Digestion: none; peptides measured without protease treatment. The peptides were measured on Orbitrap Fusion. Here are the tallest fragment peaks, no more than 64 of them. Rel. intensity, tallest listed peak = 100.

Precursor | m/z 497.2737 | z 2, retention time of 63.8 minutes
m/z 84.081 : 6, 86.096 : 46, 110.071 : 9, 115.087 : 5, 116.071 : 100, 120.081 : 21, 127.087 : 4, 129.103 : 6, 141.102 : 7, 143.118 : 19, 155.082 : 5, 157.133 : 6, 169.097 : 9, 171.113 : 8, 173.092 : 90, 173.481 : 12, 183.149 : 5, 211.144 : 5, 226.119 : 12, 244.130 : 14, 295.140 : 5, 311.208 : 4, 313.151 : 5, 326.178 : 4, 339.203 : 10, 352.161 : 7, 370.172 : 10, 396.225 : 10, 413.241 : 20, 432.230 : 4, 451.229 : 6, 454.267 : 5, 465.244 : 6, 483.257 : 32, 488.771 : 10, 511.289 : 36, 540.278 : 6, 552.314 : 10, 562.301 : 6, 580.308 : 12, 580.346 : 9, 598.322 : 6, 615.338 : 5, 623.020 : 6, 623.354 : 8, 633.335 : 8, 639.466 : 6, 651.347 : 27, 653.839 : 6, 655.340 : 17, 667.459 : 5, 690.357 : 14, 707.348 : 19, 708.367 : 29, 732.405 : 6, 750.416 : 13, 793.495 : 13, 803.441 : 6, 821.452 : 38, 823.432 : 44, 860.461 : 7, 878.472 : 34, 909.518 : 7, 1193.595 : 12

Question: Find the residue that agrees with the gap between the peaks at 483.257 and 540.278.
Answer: Subtraction gives 57.021, which matches the residue mass of glycine (G) (57.021).

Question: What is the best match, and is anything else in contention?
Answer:
1) GLPAGSGPLAGP - 0.99

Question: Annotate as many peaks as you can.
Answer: y1 (116.071); y2 (173.092); imm. L/I (86.096); y10 (823.432); b10 (821.452); y6 (511.289); b11 (878.472); b6 (483.257); y9-H2O (708.367); a2 (143.118); y8 (655.340); y3 (244.130); b9 (750.416); y3-H2O (226.119); y7-H2O (580.308); b5 (396.225); b4 (339.203); internal-PAGSG (370.172); internal-PA (169.097); b2 (171.113); internal-PA-CO (141.102); b11-H2O (860.461); b9-H2O (732.405); b7 (540.278); b10-H2O (803.441); b6-H2O (465.244); y7 (598.322); y2-H2O (155.082); internal-LP-CO (183.149); internal-PAGS (313.151); internal-LP (211.144); y5 (454.267); a4 (311.208)